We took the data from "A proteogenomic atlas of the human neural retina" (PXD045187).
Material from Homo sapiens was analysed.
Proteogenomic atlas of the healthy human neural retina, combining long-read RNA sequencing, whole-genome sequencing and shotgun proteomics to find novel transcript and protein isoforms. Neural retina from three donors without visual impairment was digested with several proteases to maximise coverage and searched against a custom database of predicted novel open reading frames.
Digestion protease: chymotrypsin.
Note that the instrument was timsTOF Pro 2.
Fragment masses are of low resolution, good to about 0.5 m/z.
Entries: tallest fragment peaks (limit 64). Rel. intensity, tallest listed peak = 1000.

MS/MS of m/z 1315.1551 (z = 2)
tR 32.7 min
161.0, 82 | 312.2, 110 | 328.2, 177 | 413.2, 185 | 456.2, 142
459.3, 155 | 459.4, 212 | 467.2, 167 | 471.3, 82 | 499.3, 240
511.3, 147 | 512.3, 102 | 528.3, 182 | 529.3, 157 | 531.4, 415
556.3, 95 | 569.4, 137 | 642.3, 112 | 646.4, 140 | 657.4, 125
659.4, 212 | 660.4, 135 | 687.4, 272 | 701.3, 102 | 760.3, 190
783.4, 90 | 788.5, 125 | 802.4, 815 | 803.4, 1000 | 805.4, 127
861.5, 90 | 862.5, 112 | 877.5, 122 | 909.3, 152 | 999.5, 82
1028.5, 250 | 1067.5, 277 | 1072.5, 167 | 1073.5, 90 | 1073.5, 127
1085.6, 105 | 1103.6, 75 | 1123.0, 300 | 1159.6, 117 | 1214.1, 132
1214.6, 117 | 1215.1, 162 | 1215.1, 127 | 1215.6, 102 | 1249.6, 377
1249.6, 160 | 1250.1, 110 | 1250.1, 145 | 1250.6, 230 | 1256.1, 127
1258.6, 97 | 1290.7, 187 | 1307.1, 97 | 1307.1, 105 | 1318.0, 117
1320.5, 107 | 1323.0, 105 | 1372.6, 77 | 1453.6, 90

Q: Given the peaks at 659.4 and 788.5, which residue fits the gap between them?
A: Taking the difference yields 129.1, in agreement with glutamate (E), residue mass 129.0.

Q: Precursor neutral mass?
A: 2628.296 Da. Working: subtract the proton mass 1.00728 from the m/z, then multiply by 2.

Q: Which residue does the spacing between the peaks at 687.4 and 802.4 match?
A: Here the gap is 115.0, a match for aspartate (D) with its residue mass of 115.0.

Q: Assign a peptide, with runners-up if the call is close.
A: ISGQIGMDPSSGQLVSGGVAEEAKQAL
Posterior probability: 0.99
Close rivals: none close

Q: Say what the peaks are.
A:
mz,ion
459.4,y4
471.3,a5
499.3,b5
528.3,a6
556.3,b6
642.3,y6-NH3
659.4,y6
687.4,b7
788.5,y7
802.4,b8
1072.5,y11
1073.5,b11
1159.6,y12
1215.1,y25++
1249.6,b26++ or y26-H2O++
1258.6,y13 or b13
1453.6,b15-NH3

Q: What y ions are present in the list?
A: y4, y6, y7, y11, y12 and y25.

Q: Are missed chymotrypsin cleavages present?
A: 1 missed, following L14.

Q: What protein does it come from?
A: 2-iminobutanoate/2-iminopropanoate deaminase (RIDA, P52758), residues 33 to 59.

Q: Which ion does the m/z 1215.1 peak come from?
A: The m/z 1215.1 peak is y25++, meaning the last 25 residues (GQIGMDPSSGQLVSGGVAEEAKQAL), charge 2+.